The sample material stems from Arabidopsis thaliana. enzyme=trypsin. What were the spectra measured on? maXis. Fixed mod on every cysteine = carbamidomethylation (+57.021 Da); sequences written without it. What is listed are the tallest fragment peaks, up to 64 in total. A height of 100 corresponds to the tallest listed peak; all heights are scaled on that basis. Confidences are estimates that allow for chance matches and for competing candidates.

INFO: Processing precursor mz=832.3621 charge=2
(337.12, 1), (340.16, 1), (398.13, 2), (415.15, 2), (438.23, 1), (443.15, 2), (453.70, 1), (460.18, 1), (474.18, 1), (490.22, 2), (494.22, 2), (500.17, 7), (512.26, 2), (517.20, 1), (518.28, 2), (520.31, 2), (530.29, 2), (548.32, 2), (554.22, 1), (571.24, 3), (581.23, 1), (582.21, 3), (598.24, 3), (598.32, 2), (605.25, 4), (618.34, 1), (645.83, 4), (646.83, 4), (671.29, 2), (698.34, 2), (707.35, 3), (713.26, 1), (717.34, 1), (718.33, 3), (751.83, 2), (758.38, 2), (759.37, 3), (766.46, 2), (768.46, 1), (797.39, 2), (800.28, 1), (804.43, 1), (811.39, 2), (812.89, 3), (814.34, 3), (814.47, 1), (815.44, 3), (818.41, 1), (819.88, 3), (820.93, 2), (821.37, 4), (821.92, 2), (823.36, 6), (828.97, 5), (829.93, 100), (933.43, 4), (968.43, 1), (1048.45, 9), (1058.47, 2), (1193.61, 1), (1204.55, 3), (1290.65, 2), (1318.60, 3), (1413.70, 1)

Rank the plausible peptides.
  SGSNNGVDTNLDAEDR - confident, 99%

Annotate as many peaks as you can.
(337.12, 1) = n/a, (340.16, 1) = n/a, (398.13, 2) = n/a, (415.15, 2) = n/a, (438.23, 1) = n/a, (443.15, 2) = b5-NH3, (453.70, 1) = n/a, (460.18, 1) = b5, (474.18, 1) = n/a, (490.22, 2) = y4, (494.22, 2) = n/a, (500.17, 7) = b6-NH3, (512.26, 2) = n/a, (517.20, 1) = b6, (518.28, 2) = n/a, (520.31, 2) = n/a, (530.29, 2) = n/a, (548.32, 2) = n/a, (554.22, 1) = n/a, (571.24, 3) = n/a, (581.23, 1) = n/a, (582.21, 3) = n/a, (598.24, 3) = n/a, (598.32, 2) = n/a, (605.25, 4) = y5, (618.34, 1) = n/a, (645.83, 4) = n/a, (646.83, 4) = n/a, (671.29, 2) = n/a, (698.34, 2) = n/a, (707.35, 3) = n/a, (713.26, 1) = n/a, (717.34, 1) = n/a, (718.33, 3) = y6, (751.83, 2) = y14-NH3++, (758.38, 2) = n/a, (759.37, 3) = n/a, (766.46, 2) = n/a, (768.46, 1) = n/a, (797.39, 2) = n/a, (800.28, 1) = n/a, (804.43, 1) = n/a, (811.39, 2) = n/a, (812.89, 3) = n/a, (814.34, 3) = b9-H2O, (814.47, 1) = n/a, (815.44, 3) = n/a, (818.41, 1) = n/a, (819.88, 3) = n/a, (820.93, 2) = n/a, (821.37, 4) = n/a, (821.92, 2) = n/a, (823.36, 6) = parent-H2O++, (828.97, 5) = n/a, (829.93, 100) = n/a, (933.43, 4) = y8, (968.43, 1) = n/a, (1048.45, 9) = y9, (1058.47, 2) = n/a, (1193.61, 1) = n/a, (1204.55, 3) = y11, (1290.65, 2) = n/a, (1318.60, 3) = y12, (1413.70, 1) = n/a

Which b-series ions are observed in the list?
b5 and b6.